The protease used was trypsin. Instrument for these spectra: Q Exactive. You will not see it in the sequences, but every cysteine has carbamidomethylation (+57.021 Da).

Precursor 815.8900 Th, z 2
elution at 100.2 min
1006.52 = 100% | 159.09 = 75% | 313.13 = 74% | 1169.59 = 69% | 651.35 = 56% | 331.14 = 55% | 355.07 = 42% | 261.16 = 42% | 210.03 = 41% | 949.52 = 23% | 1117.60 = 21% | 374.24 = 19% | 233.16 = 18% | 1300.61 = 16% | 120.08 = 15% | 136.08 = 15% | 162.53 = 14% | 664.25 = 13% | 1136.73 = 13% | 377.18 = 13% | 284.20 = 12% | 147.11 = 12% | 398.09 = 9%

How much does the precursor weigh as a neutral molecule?
In daltons, 1629.765, from (m/z − 1.00728) × 2.

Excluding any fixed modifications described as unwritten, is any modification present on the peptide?
No, there is none to report.

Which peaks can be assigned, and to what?
136.08	imm(Y)
147.11	y1
159.09	imm(W)
313.13	b3-H2O
331.14	b3
374.24	y3
377.18	internal GGYV
651.35	y6
949.52	y9
1169.59	y11

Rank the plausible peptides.
GSWMYGGQIGGYVQK [99%]